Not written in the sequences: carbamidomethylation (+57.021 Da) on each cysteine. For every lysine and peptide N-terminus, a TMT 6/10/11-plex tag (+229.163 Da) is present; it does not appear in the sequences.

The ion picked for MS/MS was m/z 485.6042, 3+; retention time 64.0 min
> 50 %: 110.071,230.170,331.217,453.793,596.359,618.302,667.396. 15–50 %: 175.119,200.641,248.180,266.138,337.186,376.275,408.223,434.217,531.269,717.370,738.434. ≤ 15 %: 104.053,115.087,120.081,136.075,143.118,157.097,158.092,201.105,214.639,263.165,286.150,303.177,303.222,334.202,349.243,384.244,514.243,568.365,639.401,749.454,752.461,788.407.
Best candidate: TPPAAAVSPMQR
Confidence: 99%
Modifications: only the fixed ones
Formula: C60[13C]4H108N17[15N]O18S
Monoisotopic mass: 1453.7914 Da
Error: -0.4 ppm
Matched intensity: 64%
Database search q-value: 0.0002
Precursor neutral mass: 1453.791 Da
Stretches of unproven order: P2-A4
Peak assignments:
- immonium M, 104.053
- y1-NH3, 158.092
- y1, 175.119
- tag ion, 230.170
- y4++, 266.138
- y2-NH3, 286.150
- y2, 303.177
- a1, 303.222
- b1, 331.217
- internal PPAA, 337.186
- internal PPAAA, 408.223
- y3, 434.217
- y4-NH3, 514.243
- y4, 531.269
- a4, 568.365
- b4, 596.359
- y5, 618.302
- a5, 639.401
- b5, 667.396
- y6, 717.370
- b6, 738.434
- y7, 788.407

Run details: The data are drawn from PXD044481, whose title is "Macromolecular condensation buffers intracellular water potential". The sample analysed here came from Mus musculus. The digest was prepared with trypsin. Fragmentation was carried out by HCD, with Q Exactive as the instrument.